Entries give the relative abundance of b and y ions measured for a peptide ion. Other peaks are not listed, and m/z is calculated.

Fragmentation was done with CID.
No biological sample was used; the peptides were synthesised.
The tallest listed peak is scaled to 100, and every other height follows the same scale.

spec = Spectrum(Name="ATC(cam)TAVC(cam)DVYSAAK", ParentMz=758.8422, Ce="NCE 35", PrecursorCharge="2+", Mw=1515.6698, peaks={218.150: (1, "y2"), 289.187: (4, "y3"), 333.123: (4, "b3"), 376.219: (15, "y4"), 377.193: (2, "y7++"), 434.170: (5, "b4"), 457.208: (1, "y8++"), 505.208: (18, "b5"), 539.282: (19, "y5"), 542.261: (2, "y10++"), 604.276: (25, "b6"), 638.351: (6, "y6"), 672.800: (61, "y12++"), 723.324: (4, "y13++"), 753.378: (7, "y7"), 764.307: (1, "b7"), 879.333: (4, "b8"), 913.408: (100, "y8"), 978.402: (11, "b9"), 1012.477: (91, "y9"), 1083.514: (31, "y10"), 1141.465: (14, "b10"), 1184.562: (22, "y11"), 1228.497: (3, "b11"), 1299.534: (4, "b12"), 1344.592: (3, "y12"), 1370.572: (9, "b13")})

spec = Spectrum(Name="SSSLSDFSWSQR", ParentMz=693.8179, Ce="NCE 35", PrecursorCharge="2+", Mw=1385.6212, peaks={262.103: (4, "b3"), 303.178: (9, "y2"), 375.187: (7, "b4"), 390.210: (65, "y3"), 462.219: (7, "b5"), 463.212: (1, "y7++"), 506.728: (2, "y8++"), 563.270: (10, "y9++"), 576.289: (47, "y4"), 577.246: (27, "b6"), 606.786: (43, "y10++"), 650.302: (2, "y11++"), 663.321: (88, "y5"), 724.315: (22, "b7"), 810.389: (54, "y6"), 811.347: (31, "b8"), 925.416: (61, "y7"), 997.426: (22, "b9"), 1012.448: (100, "y8"), 1084.458: (7, "b10"), 1125.532: (11, "y9"), 1212.517: (13, "b11"), 1212.564: (13, "y10"), 1299.596: (1, "y11")})

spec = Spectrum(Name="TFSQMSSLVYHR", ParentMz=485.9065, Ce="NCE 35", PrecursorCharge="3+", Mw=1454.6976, peaks={175.119: (1, "y1"), 238.124: (1, "y3++"), 249.123: (9, "b2"), 287.658: (1, "y4++"), 312.178: (1, "y2"), 336.155: (1, "b3"), 344.200: (1, "y5++"), 387.716: (1, "y6++"), 431.233: (1, "y7++"), 464.214: (1, "b4"), 475.241: (4, "y3"), 496.753: (3, "y8++"), 560.782: (3, "y9++"), 574.310: (2, "y4"), 604.298: (100, "y10++"), 677.832: (4, "y11++"), 682.286: (1, "b6"), 687.394: (1, "y5"), 769.319: (1, "b7"), 774.426: (1, "y6"), 861.458: (1, "y7"), 882.403: (1, "b8"), 981.471: (1, "b9"), 992.498: (1, "y8")})

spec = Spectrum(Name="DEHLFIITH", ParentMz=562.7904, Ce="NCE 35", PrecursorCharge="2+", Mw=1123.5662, peaks={242.150: (1, "y4++"), 245.077: (1, "b2"), 248.114: (1, "b4++"), 257.124: (20, "y2"), 370.208: (14, "y3"), 372.226: (1, "y6++"), 378.190: (1, "b6++"), 382.136: (33, "b3"), 434.732: (1, "b7++"), 440.756: (100, "y7++"), 483.293: (15, "y4"), 485.256: (5, "b8++"), 495.220: (34, "b4"), 505.277: (32, "y8++"), 630.361: (58, "y5"), 642.288: (17, "b5"), 743.445: (32, "y6"), 755.372: (25, "b6"), 868.456: (22, "b7"), 880.504: (5, "y7"), 969.504: (23, "b8"), 1009.547: (1, "y8")})

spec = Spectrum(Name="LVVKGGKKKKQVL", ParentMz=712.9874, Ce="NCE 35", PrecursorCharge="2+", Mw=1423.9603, peaks={213.160: (2, "b2"), 312.228: (3, "b3"), 359.229: (1, "y3"), 372.261: (1, "y6++"), 440.323: (3, "b4"), 469.829: (1, "b9++"), 487.324: (6, "y4"), 493.329: (2, "y9++"), 497.345: (2, "b5"), 533.877: (4, "b10++"), 554.366: (2, "b6"), 557.377: (11, "y10++"), 597.906: (22, "b11++"), 606.911: (20, "y11++"), 615.419: (8, "y5"), 647.440: (100, "b12++"), 656.445: (13, "y12++"), 682.461: (6, "b7"), 743.514: (8, "y6"), 810.556: (7, "b8"), 871.609: (1, "y7"), 928.630: (6, "y8"), 938.651: (12, "b9"), 985.652: (33, "y9"), 1066.746: (12, "b10"), 1113.747: (6, "y10"), 1194.804: (1, "b11"), 1212.815: (2, "y11")})